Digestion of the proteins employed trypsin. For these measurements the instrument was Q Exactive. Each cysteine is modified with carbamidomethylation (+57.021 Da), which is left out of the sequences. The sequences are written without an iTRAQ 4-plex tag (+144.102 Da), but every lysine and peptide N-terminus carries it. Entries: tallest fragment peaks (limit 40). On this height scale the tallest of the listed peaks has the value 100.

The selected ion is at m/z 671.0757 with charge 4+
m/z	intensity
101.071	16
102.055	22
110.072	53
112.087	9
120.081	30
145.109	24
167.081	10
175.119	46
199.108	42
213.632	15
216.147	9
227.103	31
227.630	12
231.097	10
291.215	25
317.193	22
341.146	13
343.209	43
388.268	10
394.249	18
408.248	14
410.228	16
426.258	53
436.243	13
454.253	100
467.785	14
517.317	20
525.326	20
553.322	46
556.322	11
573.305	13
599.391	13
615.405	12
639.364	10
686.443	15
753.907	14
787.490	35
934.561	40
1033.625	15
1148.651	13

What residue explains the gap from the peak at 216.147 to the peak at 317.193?
The observed gap, 101.046, agrees with the residue mass of threonine (T), 101.048.

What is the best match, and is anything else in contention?
- ATHVPENS[Phospho]DTEQDVFTAKPAR (prob. 0.90)
- ATHVPENSDT[Phospho]EQDVFTAKPAR (prob. 0.10)

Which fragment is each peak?
101.07 [imm Q], 102.06 [imm E], 110.07 [imm H], 112.09 [imm R-NH3], 120.08 [imm F], 145.11 [cleaved tag], 175.12 [y1+], 199.11 [int. PE-CO], 216.15 [b1+], 227.10 [int. PE], 227.63 [b3++], 231.10 [int. TE], 317.19 [b2+], 341.15 [int. PEN], 343.21 [y3+], 394.25 [y6++], 426.26 [a3+], 436.24 [b3-H2O+], 454.25 [b3+], 467.79 [y7++], 517.32 [y8++], 525.33 [a4+], 553.32 [b4+], 615.41 [y4+], 686.44 [y5+], 753.91 [y12++], 787.49 [y6+], 934.56 [y7+], 1033.63 [y8+], 1148.65 [y9+]

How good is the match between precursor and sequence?
Computed m/z 671.0757, giving 0.0 ppm error.

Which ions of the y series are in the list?
y1, y3, y4, y5, y6, y7, y8, y9 and y12.

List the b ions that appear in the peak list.
b1, b2, b3 and b4.